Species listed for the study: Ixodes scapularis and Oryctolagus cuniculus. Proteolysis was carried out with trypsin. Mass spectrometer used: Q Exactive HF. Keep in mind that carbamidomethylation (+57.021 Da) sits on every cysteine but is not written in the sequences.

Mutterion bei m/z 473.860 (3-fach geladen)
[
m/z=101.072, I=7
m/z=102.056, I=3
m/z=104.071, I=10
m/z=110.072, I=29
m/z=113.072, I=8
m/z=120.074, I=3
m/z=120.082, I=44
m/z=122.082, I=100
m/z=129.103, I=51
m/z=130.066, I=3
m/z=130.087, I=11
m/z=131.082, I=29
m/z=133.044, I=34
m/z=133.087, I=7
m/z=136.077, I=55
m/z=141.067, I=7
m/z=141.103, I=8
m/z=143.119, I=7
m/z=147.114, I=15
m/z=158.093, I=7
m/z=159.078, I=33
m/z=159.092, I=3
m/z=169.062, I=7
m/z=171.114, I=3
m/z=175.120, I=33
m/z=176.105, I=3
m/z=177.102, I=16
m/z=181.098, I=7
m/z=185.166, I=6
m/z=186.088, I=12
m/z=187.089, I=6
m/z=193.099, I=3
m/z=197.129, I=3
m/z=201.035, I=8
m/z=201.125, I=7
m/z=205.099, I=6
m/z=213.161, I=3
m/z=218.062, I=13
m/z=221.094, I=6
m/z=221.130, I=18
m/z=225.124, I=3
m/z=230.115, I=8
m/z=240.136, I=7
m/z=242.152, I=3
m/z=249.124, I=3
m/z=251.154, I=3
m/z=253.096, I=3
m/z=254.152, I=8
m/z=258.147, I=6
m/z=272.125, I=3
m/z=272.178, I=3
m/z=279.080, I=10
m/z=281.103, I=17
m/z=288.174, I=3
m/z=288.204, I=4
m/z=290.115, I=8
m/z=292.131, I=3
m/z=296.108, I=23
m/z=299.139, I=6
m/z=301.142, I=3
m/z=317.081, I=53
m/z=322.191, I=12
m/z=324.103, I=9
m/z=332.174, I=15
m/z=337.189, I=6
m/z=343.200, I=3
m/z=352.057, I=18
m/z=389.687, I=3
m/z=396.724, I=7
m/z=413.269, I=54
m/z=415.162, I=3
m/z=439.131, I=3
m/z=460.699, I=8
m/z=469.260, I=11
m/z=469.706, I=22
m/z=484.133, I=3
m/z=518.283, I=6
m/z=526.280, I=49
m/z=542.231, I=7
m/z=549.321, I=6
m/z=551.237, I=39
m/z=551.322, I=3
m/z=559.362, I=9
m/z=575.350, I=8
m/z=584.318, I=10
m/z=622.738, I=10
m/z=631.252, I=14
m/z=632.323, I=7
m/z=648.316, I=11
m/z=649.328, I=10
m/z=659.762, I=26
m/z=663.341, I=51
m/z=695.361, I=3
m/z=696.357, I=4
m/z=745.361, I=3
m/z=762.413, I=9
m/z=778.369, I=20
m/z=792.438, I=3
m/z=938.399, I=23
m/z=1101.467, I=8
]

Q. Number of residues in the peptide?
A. 11 residues.

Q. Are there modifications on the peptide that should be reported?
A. No.

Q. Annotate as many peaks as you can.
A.
m/z 110.072: imm(H)
m/z 120.082: imm(F)
m/z 131.082: a2
m/z 133.044: imm(C(cam))
m/z 136.077: imm(Y)
m/z 141.067: b2-H2O
m/z 158.093: y1-NH3
m/z 159.078: b2
m/z 175.120: y1
m/z 177.102: internal-GF-CO
m/z 205.099: internal-GF
m/z 218.062: internal-GC
m/z 253.096: internal-DH
m/z 296.108: internal-CY-CO
m/z 322.191: y2
m/z 324.103: internal-CY
m/z 332.174: y5++
m/z 389.687: y6++
m/z 439.131: internal-YCD
m/z 460.699: y7-H2O++
m/z 469.260: y3
m/z 469.706: y7++
m/z 484.133: internal-CYC
m/z 526.280: y4
m/z 542.231: y8-H2O++
m/z 551.237: y8++
m/z 622.738: y9-NH3++
m/z 631.252: y9++
m/z 659.762: y10++
m/z 663.341: y5
m/z 778.369: y6
m/z 938.399: y7
m/z 1101.467: y8

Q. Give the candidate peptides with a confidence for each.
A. {"TGCYCDHGFFR": "99%"}